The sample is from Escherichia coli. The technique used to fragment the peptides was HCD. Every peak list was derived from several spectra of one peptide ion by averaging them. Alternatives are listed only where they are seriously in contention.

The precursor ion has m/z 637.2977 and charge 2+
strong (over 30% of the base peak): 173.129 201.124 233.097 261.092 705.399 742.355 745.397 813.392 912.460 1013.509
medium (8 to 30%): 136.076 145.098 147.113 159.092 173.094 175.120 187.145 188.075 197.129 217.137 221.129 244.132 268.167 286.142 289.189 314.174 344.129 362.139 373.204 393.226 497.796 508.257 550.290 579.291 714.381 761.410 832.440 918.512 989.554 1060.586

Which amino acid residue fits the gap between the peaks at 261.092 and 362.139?
The residue mass of threonine (T) is 101.048, which matches the gap of 101.047.

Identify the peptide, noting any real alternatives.
METVAYADFAR (0.99)

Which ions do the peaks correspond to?
y7 813.392, y9 1013.509, y6 742.355, internal TV-CO 173.129, b2 261.092, internal TV 201.124, a2 233.097, y8 912.460, b3-H2O 344.129, y5 579.291, b3 362.139, y3 393.226, y1 175.120, imm. Y 136.076, y4 508.257

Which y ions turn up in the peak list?
y1, y3, y4, y5, y6, y7, y8 and y9.

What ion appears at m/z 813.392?
The ion observed at m/z 813.392 is y7. It represents the last 7 residues (AYADFAR), charge 1+.

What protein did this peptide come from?
tRNA-binding protein YgjH (ygjH, P42589), residues 1 to 11.